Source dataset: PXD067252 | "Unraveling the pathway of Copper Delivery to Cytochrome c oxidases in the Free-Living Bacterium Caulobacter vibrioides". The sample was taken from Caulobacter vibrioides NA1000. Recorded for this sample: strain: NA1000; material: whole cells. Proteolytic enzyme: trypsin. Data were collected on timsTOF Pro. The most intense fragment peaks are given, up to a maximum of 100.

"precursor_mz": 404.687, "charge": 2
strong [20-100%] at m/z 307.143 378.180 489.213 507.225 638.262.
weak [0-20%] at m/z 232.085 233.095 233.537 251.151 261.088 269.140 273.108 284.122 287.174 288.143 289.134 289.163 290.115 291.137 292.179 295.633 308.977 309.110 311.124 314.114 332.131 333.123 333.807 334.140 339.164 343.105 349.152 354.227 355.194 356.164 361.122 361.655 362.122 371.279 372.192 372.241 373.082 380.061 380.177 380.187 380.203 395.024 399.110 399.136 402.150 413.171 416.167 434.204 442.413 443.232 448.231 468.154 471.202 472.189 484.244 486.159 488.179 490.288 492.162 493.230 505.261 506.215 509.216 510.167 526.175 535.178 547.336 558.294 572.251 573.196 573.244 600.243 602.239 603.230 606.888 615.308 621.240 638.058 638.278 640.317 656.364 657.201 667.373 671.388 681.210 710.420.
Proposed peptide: GLMEAC[Carbamidomethyl]K [good, 95%]
Molecular formula: C32H57N9O11S2
Intensity explained: 55%
Backbone bonds with an ion: 4 of 6
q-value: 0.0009
Precursor neutral mass: 807.359 Da
Peaks accounted for:
y5+	638.262
y4+	507.225
y2+	307.143
y3+	378.180
y4-H2O+	489.213
y2-H2O+	289.134
y2-NH3+	290.115
internal ME	261.088
internal ME-CO	233.095
y5-NH3+	621.240
internal MEAC[Carbamidomethyl]	492.162
y5-NH3++	311.124